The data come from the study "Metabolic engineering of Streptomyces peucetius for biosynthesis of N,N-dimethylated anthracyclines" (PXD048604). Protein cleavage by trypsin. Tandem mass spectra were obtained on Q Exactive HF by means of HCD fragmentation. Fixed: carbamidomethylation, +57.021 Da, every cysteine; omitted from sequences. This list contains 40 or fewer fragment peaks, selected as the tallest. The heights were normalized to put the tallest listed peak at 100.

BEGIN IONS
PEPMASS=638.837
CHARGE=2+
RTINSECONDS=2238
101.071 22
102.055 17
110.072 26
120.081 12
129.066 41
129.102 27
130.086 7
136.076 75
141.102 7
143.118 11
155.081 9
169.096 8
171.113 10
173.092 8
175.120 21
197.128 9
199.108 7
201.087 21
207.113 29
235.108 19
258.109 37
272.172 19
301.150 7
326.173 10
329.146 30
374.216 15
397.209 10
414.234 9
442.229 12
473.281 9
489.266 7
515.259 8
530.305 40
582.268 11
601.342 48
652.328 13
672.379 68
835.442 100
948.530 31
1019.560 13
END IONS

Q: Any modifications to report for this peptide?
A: No modification to report.

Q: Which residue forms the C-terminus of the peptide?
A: Residue: glycine (G).

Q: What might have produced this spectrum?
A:
  GAEALYAAGVAARG (confidence 0.99)

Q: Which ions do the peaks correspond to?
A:
a2	101.071
imm(E)	102.055
b2	129.066
imm(Y)	136.076
internal-VA-28	143.118
internal-VA	171.113
internal-AE-28	173.092
internal-AE	201.087
internal-YA-28	207.113
internal-YA	235.108
b3	258.109
a4	301.150
b4	329.146
y4	374.216
a5	414.234
b5	442.229
y5	473.281
y6	530.305
y7	601.342
y8	672.379
y9	835.442
y10	948.530
y11	1019.560